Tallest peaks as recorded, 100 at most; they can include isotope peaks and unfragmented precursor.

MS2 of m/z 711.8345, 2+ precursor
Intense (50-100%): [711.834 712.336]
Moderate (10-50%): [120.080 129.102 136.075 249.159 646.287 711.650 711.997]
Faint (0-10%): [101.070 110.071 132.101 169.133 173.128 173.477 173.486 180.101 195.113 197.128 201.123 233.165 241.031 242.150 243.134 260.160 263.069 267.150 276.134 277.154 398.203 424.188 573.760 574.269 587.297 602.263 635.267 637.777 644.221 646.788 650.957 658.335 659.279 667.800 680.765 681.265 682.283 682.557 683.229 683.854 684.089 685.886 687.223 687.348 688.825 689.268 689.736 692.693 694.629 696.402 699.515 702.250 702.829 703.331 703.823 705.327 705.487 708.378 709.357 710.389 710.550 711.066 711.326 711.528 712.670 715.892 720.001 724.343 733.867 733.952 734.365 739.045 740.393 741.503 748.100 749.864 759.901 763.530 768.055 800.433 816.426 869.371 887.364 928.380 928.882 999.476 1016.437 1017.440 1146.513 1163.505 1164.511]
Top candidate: YLM(ox)DSDKFFQI, probability 0.99
PTMs: oxidation on M3
Chemical formula: C66H95N13O20S
Share of listed intensity explained: 55%
Backbone bonds with an ion: 6 of 10
Precursor neutral mass: 1421.654 Da
Peak annotations:
711.834 → precursor++
712.336 → precursor++ M+1
136.075 → imm. Y
120.080 → imm. F
646.287 → b10++
249.159 → a2+
646.788 → b10++ M+1
1163.505 → b9+
243.134 → y2-NH3+
242.150 → y2-H2O+
1016.437 → b8+
277.154 → b2+
1146.513 → y9+
260.160 → y2+
702.829 → precursor-H2O++
1164.511 → b9+ M+1
999.476 → y8+
424.188 → b3+
101.070 → imm. Q
573.760 → y9++
637.777 → b10-NH3++
869.371 → b7+
1017.440 → b8+ M+1
132.101 → y1+

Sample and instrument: Sample source (organism): Homo sapiens. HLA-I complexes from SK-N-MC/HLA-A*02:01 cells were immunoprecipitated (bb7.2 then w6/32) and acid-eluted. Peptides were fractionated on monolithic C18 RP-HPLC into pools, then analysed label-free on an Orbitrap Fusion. The peptides were measured without protease digestion. Acquisition: HCD on Orbitrap Fusion.